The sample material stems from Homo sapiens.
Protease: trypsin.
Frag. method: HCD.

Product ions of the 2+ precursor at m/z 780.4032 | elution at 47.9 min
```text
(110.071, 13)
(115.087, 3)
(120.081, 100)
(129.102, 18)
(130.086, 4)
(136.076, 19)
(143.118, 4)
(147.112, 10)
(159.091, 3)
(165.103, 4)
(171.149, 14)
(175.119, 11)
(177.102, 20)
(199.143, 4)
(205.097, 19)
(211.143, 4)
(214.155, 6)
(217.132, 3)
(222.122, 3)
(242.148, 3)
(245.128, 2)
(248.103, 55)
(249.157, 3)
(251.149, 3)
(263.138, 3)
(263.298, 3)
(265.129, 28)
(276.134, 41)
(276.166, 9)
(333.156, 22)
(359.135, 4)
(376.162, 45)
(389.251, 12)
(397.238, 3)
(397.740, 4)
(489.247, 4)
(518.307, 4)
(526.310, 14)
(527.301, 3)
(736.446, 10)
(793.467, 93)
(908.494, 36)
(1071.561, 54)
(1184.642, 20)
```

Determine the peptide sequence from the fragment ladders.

The precursor ion (m/z 780.4032, charge 2+) has a neutral mass of 1558.792 Da.

y ions in order from the C-terminus, measured from water plus a proton (19.018):
y1 175.119: +156.101 = R
y2 276.166: +101.047 = T
y3 389.251: +113.085 = L/I
y4 526.310: +137.059 = H
y6 736.446: +210.136 = a gap consistent with L/I + P
y7 793.467: +57.021 = G
y8 908.494: +115.027 = D
y9 1071.561: +163.067 = Y
y10 1184.642: +113.081 = L/I
From the last y ion to the whole peptide (MH+): 375.16 = unidentified residues

b ions: N-terminus first, starting mass one proton (1.007):
b(n) 248.103: +247.096 = unidentified residues
b(n) 376.162: +128.059 = Q
b(n) 489.247: +113.085 = L/I

Result: [247.096 Da]QLYDG[210.136 Da]HLTR, incomplete where a mass is shown. I and L are not distinguished.

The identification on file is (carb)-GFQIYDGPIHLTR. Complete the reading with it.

- (carb)-GF: calculated 247.096, observed 247.096
- PI: calculated 210.137, observed 210.136
The peptide's calculated mass is 1558.789 Da.

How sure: 99%
Fragment matches: [(175.119, "y(1)"), (276.166, "y(2)"), (389.251, "y(3)"), (526.310, "y(4)"), (736.446, "y(6)"), (793.467, "y(7)"), (397.238, "y(7) 2+"), (908.494, "y(8)"), (1071.561, "y(9)"), (1184.642, "y(10)"), (248.103, "b(2)"), (376.162, "b(3)"), (489.247, "b(4)"), (359.135, "b(3)-NH3"), (211.143, "int PI"), (214.155, "int QI-CO"), (242.148, "int QI"), (251.149, "int IH"), (276.134, "int FQ"), (110.071, "immonium H"), (120.081, "immonium F"), (136.076, "immonium Y")]